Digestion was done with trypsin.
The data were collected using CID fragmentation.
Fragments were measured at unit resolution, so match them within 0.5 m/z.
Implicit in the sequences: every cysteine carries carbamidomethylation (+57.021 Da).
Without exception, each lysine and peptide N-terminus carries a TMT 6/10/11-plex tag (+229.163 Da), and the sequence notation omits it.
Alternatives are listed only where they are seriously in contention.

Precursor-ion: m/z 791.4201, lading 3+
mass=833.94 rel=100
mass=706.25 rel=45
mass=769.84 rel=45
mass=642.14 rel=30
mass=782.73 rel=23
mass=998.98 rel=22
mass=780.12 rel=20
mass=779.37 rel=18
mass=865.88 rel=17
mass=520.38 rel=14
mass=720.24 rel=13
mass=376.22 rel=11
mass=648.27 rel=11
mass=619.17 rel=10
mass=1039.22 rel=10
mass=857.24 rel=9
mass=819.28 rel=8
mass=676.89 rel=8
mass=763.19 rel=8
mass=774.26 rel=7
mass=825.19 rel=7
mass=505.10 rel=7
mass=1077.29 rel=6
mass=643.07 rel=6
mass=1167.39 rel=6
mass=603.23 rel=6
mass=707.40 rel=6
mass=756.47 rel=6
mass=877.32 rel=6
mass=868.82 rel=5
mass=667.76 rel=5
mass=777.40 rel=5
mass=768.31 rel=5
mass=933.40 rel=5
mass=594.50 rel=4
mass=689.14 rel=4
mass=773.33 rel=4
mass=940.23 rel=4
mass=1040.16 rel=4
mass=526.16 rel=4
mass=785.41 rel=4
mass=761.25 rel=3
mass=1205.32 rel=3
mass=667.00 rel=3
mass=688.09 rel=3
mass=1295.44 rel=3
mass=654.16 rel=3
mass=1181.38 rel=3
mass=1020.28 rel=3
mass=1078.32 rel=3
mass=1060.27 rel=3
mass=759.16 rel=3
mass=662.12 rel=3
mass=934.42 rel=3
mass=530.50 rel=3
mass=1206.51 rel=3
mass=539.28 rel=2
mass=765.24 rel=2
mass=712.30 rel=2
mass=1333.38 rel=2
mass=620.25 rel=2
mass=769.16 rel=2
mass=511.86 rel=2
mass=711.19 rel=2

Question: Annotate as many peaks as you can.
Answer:
* 376.22 = y1 +K
* 505.10 = y2 +E
* 619.17 = y3 +N
* 706.25 = y4 +S
* 819.28 = y5 +I
* 933.40 = y6 +N
* 1020.28 = y7 +S
* 1077.29 = y8 +G
* 603.23 = y9^2+ +Q
* 865.88 = y14^2+
* 642.14 = b4
* 940.23 = b7 +PSN
* 1039.22 = b8 +V
* 1167.39 = b9 +Q
* 1295.44 = b10 +Q
* 648.27 = b10^2+
* 676.89 = b11^2+ +G
* 720.24 = b12^2+ +S
* 833.94 = b14^2+ +NI
* 877.32 = b15^2+ +S
* 998.98 = b17^2+ +NE
* 689.14 = y4-NH3
* 857.24 = y14-NH3^2+ or y14-H2O^2+
* 620.25 = y3 isotope
* 643.07 = b4 isotope
* 707.40 = y4 isotope
* 1040.16 = b8 isotope
* 1078.32 = y8 isotope

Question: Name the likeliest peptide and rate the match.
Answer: DSPLPSNVQQGSNISNEK
Match probability: 99%
Runners-up: none close

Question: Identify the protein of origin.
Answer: TBC1 domain family member 8B (Tbc1d8b, A3KGB4), residues 716 to 733.

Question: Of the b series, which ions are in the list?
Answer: b4, b7, b8, b9, b10, b11, b12, b14, b15 and b17.